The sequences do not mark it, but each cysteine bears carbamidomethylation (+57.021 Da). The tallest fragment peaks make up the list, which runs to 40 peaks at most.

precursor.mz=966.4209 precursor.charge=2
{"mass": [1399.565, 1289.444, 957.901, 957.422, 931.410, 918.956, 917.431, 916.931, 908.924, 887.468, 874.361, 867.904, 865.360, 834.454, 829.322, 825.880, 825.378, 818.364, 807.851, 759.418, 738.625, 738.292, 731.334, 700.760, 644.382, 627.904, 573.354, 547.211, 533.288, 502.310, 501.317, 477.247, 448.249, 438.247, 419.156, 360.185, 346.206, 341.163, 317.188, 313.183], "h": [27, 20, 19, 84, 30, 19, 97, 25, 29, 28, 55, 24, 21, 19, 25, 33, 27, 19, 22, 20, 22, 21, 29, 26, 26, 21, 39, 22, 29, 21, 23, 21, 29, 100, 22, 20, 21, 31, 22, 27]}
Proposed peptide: ALQYGSES(+79.97)EEDAALAAAR, tentative, 50%; else ALQYGS(+79.97)ESEEDAALAAAR, tentative, 40%
The fragments leave the site open.
Protein: Protein polybromo-1 (PBRM1, Q86U86)
Interpreted peaks for the leading candidate: b3 at 313.183; y3 at 317.188; y5 at 501.317; b7-H2O at 731.334; b8-H3PO4 at 818.364; y16-H3PO4(2+) at 825.378; y16-H3PO4(2+)+i at 825.880; y16-H2O(2+) at 865.360; y16(2+) at 874.361; y9 at 887.468; precursor-H3PO4(2+) at 917.431; precursor-H2O(2+) at 957.422; precursor-NH3(2+) at 957.901; b11 at 1289.444; y13 at 1399.565

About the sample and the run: The analysed material came from Homo sapiens. Experimental condition: strain: HEK293T; material: cell lysate; extract: TiO2 phosphopeptide enrichment. The sample was digested using trypsin.